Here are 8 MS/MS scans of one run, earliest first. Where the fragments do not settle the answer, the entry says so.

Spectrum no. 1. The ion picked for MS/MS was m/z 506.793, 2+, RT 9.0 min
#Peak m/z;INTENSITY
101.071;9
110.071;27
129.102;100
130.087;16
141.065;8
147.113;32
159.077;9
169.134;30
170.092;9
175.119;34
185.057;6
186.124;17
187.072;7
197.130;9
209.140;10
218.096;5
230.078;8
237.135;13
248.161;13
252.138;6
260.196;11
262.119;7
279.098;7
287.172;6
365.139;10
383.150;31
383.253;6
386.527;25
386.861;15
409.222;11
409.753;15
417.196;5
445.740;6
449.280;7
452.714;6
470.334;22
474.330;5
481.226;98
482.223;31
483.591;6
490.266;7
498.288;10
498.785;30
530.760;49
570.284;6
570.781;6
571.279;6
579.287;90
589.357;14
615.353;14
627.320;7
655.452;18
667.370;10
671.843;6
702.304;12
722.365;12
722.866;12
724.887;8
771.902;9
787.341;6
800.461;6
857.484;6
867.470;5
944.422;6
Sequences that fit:
1) DNQGKPIIK - highly likely
Intensity explained: 21% | Protein: Uncharacterized protein (Celly_0066, F0RFF9) | Measured neutral mass: 1011.571 Da
Peak annotations: 147.113 = y1, 260.196 = y2, 470.334 = y4, 655.452 = y6, 449.280 = y8^2, 230.078 = b2, 129.102 = y1-18, 130.087 = y1-17, 101.071 = immonium Q

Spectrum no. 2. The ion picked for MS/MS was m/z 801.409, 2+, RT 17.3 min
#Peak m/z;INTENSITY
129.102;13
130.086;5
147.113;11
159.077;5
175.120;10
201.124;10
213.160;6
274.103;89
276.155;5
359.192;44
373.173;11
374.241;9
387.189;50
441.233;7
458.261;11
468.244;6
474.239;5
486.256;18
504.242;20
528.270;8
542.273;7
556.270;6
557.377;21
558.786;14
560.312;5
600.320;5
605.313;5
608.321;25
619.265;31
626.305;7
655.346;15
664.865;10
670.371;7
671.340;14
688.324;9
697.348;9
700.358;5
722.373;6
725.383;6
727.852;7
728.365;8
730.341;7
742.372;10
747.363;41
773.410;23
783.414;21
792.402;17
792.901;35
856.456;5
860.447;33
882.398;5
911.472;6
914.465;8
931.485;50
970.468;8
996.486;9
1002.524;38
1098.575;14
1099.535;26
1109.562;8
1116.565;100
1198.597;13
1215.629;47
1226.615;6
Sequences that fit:
1) LKEDNAAEQEDIVK - less likely
Measured neutral mass: 1600.803 Da
Peak annotations: 147.113 = y1, 860.447 = y7, 931.485 = y8, 1002.524 = y9, 1116.565 = y10, 558.786 = y10^2, 486.256 = b4, 671.340 = b6, 742.372 = b7, 728.365 = b13^2, 129.102 = y1-18, 130.086 = y1-17, 914.465 = y8-17, 1098.575 = y10-18, 1099.535 = y10-17, 468.244 = b4-18, 792.402 = parent-18^2, 792.901 = parent-17^2, 373.173 = internal-KED

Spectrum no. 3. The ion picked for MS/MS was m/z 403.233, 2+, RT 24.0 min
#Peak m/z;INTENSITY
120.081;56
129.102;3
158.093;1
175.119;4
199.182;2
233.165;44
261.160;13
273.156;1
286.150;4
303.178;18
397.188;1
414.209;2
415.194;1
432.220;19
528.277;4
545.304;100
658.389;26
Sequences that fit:
1) FLIGAER - highly likely
Intensity explained: 92% | Protein: Uncharacterized protein (JQX14_22645, A0A9Q2NY36) | Measured neutral mass: 804.451 Da
Peak annotations: 175.119 = y1, 432.220 = y4, 545.304 = y5, 273.156 = y5^2, 658.389 = y6, 261.160 = b2, 158.093 = y1-17, 286.150 = y2-18, 414.209 = y4-18, 415.194 = y4-17, 528.277 = y5-17, 233.165 = a2, 120.081 = immonium F

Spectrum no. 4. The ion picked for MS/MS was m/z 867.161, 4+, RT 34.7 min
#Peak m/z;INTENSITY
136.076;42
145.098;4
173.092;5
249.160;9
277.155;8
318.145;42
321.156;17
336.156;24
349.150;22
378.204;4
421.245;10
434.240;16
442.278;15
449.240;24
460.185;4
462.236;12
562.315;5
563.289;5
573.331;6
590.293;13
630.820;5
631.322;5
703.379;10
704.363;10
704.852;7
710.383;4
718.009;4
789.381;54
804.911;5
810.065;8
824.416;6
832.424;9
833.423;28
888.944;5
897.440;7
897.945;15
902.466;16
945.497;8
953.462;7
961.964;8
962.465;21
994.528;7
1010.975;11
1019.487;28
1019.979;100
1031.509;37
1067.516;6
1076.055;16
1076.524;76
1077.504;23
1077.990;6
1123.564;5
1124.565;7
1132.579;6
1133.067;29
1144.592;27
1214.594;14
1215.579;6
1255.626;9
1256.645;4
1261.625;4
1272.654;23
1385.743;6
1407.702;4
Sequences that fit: unassigned
Measured neutral mass: 3464.615 Da
Part of the spectrum fits: ATYLIDEEGTVFHEGINHMPLGR, charge 3, m/z 867.10; its peaks: 173.092 = b2, 336.156 = b3, 442.278 = y4, 449.240 = b4, 824.416 = y7, 994.528 = y9, 1123.564 = y10, 1407.702 = y12

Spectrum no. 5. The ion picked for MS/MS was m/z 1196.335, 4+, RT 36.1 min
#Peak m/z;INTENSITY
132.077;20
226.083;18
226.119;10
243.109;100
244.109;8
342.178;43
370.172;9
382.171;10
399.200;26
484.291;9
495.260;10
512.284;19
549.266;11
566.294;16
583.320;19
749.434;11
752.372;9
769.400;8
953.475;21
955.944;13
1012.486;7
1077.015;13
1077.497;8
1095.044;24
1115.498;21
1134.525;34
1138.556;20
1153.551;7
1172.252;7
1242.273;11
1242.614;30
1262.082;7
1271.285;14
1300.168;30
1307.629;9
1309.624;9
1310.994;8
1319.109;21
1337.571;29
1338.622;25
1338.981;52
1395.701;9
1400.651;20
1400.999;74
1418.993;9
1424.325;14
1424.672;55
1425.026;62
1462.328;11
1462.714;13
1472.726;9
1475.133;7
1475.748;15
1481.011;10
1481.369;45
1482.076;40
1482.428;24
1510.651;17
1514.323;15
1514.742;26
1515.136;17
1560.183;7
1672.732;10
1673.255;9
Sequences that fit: unidentified
Measured neutral mass: 4781.311 Da

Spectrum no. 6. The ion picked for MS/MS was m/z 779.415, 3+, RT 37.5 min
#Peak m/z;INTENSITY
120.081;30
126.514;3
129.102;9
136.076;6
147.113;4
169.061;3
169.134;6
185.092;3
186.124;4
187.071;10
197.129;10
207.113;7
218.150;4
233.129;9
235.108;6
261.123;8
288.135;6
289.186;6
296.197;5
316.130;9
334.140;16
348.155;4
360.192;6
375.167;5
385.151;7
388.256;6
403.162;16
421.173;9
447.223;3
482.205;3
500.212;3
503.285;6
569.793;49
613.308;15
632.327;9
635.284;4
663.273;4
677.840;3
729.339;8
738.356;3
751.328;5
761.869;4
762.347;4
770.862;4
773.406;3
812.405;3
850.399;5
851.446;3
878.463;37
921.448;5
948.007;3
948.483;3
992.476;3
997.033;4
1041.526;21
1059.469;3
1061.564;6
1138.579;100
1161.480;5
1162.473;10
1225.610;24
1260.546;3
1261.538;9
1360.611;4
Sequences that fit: no confident match
Measured neutral mass: 2335.223 Da
Part of the spectrum fits: EGFSPYVFEDVAAK, charge 2, m/z 779.88; its peaks: 147.113 = y1, 187.071 = b2, 218.150 = y2, 289.186 = y3, 334.140 = b3, 388.256 = y4, 421.173 = b4, 503.285 = y5, 632.327 = y6, 878.463 = y8, 1041.526 = y9, 1138.579 = y10, 1225.610 = y11

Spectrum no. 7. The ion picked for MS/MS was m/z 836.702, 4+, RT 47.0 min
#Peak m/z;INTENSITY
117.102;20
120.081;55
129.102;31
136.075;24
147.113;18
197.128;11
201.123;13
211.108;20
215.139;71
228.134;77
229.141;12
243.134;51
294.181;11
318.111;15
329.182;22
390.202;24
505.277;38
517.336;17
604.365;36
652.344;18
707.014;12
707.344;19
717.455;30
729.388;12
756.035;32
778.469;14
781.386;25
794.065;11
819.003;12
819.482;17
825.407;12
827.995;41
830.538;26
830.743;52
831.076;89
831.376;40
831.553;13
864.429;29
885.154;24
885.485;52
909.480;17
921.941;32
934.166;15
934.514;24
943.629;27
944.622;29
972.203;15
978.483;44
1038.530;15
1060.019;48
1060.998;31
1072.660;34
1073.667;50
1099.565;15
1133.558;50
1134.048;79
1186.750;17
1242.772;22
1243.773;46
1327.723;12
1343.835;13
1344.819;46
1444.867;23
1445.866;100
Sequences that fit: unknown
Measured neutral mass: 3342.779 Da
Part of the spectrum fits: ELFYLDHFYELEKEFPNFK, charge 3, m/z 836.74; its peaks: 147.113 = y1, 243.134 = b2, 294.181 = y2, 390.202 = b3, 505.277 = y4, 652.344 = y5, 781.386 = y6, 909.480 = y7, 1038.530 = y8

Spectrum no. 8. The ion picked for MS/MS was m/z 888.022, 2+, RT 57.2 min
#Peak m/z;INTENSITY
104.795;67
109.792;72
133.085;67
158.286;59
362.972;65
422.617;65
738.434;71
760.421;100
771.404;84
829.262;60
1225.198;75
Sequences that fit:
1) DAKGRPIKSGPITVHAK - less likely
Measured neutral mass: 1774.029 Da
Peak annotations: 738.434 = b7

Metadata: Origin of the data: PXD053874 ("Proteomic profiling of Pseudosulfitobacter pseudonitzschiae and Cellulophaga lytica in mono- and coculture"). Organisms in this study: Cellulophaga lytica and Pseudosulfitobacter pseudonitzschiae. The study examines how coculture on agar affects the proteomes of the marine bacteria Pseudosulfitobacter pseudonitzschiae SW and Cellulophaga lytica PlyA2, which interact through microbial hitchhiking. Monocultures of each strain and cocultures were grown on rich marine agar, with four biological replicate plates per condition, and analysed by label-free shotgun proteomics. The sample: material: cells from agar colonies; medium: RMAR agar (1.2% agar). The enzyme used for digestion was trypsin. Spectra were acquired by HCD fragmentation; the instrument was Orbitrap Exploris 480.